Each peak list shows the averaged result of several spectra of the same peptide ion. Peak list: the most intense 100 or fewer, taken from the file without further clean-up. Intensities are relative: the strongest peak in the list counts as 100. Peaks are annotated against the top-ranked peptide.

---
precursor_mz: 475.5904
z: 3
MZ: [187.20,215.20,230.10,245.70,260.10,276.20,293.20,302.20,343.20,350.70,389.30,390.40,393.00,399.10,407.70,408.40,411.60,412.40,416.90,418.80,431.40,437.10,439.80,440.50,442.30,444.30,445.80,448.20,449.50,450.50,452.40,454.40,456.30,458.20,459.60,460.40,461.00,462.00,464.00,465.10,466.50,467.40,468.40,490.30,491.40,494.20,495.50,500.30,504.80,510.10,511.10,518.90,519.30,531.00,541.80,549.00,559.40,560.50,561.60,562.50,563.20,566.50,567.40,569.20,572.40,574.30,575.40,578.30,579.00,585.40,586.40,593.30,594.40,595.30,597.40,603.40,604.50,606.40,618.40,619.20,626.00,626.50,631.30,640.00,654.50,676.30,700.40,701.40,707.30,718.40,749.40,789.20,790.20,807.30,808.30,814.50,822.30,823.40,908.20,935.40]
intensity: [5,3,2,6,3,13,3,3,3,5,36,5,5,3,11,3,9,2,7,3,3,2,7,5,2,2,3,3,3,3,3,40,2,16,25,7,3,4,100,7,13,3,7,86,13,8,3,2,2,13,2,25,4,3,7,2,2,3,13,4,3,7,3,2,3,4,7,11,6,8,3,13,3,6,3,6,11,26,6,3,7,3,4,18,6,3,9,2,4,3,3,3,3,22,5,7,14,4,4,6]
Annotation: 260.10 (b2) | 276.20 (y2) | 389.30 (y3) | 390.40 (y3 isotope) | 407.70 (y7-H2O 2+) | 411.60 (b7 2+) | 466.50 (y8 2+) | 490.30 (y4) | 491.40 (y4 isotope) | 494.20 (b4) | 518.90 (b9 2+) | 585.40 (y5-H2O) | 593.30 (b5) | 594.40 (b5 isotope) | 603.40 (y5) | 640.00 (y11-H2O 2+) | 700.40 (y6-H2O) | 707.30 (b6) | 718.40 (y6) | 822.30 (b7) | 823.40 (b7 isotope) | 935.40 (b8)
Peptide: KMSFVNDLTITR
Confidence: 0.99
Modified residues: none
Formula: C62H105N17O19S
Matched intensity: 37%
Bond coverage: 8 of 11
Stretches of unproven order: K1-M2, S3-F4, T11-R12

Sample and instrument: Biological source: Rattus norvegicus. Fragmentation: CID. Fragment m/z values are accurate only to about 0.5.